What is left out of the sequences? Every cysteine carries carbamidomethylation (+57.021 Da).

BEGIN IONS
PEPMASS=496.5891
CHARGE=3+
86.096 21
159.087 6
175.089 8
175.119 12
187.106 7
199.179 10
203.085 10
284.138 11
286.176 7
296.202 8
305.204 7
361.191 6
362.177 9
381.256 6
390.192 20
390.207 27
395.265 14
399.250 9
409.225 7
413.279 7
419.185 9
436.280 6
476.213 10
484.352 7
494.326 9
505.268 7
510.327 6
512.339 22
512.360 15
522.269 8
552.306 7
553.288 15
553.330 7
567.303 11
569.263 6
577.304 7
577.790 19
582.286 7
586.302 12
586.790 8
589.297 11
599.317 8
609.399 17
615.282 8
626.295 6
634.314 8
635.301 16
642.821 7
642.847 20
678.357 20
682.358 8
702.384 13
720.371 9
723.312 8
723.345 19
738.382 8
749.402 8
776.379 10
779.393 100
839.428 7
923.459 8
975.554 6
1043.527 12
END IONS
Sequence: APWPLSLPGCPHR
Confidence: 90%
Next best: none found
Chemical formula: C68H102N20O16S
Monoisotopic mass: 1486.7503 Da
Error: -3.3 ppm
Matched intensity: 13%
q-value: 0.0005
Protein: Lysosomal acid phosphatase (ACP2, P11117)
Protein positions: 336-348
Neutral mass: 1486.745 Da
Explained peaks:
| m/z | ion |
|---|---|
| 86.096 | L/I immonium |
| 723.345 | y6 |
| 175.119 | y1 |
| 567.303 | y10^2+ |
| 362.177 | y6^2+ |
| 923.459 | y8 |
| 409.225 | y3 |
| 626.295 | y5 |
| 569.263 | y4 |

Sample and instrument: The origin of the sample is Homo sapiens. The sample: material: induced pluripotent stem cells; strain: 32R1-P32. Digested with trypsin. The mass spectrometer was TripleTOF 5600.